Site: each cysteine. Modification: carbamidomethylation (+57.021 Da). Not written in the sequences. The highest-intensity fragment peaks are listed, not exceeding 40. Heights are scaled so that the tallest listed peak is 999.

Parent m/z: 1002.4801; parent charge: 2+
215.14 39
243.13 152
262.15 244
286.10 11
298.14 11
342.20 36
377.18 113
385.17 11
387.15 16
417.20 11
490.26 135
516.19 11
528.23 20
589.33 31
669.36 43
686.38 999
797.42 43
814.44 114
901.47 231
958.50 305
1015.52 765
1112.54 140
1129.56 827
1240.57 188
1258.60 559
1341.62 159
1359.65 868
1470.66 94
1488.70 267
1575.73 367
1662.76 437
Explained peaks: 262.15 is y2, 377.18 is y3, 490.26 is y4, 589.33 is y5, 686.38 is y6, 814.44 is y7, 901.47 is y8, 958.50 is y9, 1015.52 is y10, 1129.56 is y11, 1258.60 is y12, 1359.65 is y13, 1488.70 is y14, 1575.73 is y15, 1662.76 is y16, 243.13 is b2, 342.20 is b3, 669.36 is y6-NH3, 797.42 is y7-NH3, 1112.54 is y11-NH3, 215.14 is a2
Proposed peptide: LEVSSETENGGSQPVLDSR - firm, 99%
Modified residues: none
Chemical formula: C81H134N24O35
Calculated mass: 2002.9443 Da
Precursor mass error: +0.7 ppm
Share of listed intensity explained: 93%
Bond coverage: 16 of 18
Source protein: PHD-finger domain-containing protein (BN1205_024690, V4ZPR2)
Residues: 219-237
Species: Toxoplasma gondii

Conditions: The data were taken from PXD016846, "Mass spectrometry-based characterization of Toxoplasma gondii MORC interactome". Species listed for the study: Toxoplasma gondii RH and Toxoplasma gondii PRU. Experimental condition: genotype: HA-Flag-tagged MORC, ku80 knockout; material: parasite cell extract, affinity purified eluate gel band; treatment: anti-FLAG pull-down of MORC. Proteins were digested with trypsin.